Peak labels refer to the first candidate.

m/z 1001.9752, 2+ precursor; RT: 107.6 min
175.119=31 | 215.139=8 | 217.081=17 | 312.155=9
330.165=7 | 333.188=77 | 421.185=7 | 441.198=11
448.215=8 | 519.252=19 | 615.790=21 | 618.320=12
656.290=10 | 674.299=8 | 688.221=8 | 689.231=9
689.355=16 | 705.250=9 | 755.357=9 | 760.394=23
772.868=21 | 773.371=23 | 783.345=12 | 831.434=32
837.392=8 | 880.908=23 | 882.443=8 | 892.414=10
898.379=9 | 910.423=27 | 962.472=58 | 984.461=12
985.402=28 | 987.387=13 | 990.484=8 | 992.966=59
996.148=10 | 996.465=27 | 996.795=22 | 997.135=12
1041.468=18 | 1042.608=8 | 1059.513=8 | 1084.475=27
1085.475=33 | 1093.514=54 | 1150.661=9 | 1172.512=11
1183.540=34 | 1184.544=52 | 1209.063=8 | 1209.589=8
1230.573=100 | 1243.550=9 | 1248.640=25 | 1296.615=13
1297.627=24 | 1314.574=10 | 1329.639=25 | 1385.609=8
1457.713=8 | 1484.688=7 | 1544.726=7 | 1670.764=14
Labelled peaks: y1+ at 175.119, y3+ at 333.188, y4+ at 448.215, y5+ at 519.252, y6+ at 618.320, y7+ at 689.355, y8+ at 760.394, y9+ at 831.434, y10+ at 962.472, y11+ at 1093.514, y12+ at 1230.573, y12++ at 615.790, y13+ at 1329.639, y15+ at 1544.726, y15++ at 772.868, y16++ at 837.392, y17++ at 880.908, b3+ at 330.165, b6+ at 674.299, b7+ at 773.371, b8+ at 910.423, b9+ at 1041.468, b10+ at 1172.512, b11+ at 1243.550, b12+ at 1314.574, b13+ at 1385.609, b14+ at 1484.688, b16+ at 1670.764, b3-H2O+ at 312.155, b4-H2O+ at 441.198, b6-H2O+ at 656.290, b7-H2O+ at 755.357, b8-H2O+ at 892.414, a2+ at 215.139, precursor-H2O++ at 992.966
First choice: ELSESQVHMMAAAVADGTR 90%
Modifications: none
Precursor mass error: +5.5 ppm
Intensity explained: 63%
Backbone bonds with an ion: 15 of 18
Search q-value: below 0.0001
Protein: A-kinase anchor protein 12 (AKAP12, Q02952)
Location: 883-901
Organism: Homo sapiens
Precursor neutral mass: 2001.936 Da
Stretches of unproven order: E1-L2, S5-Q6, G17-T18
Looks chimeric with: TDMDNQIVVSDYAQMDR (2+), giving b2+ at 217.081, y3+ at 421.185, b6+ at 705.250, y6+ at 783.345, y8+ at 985.402, y9+ at 1084.475, y10+ at 1183.540

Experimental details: Organisms in this study: Homo sapiens and Mus musculus. Digest: trypsin. The data come from Q Exactive.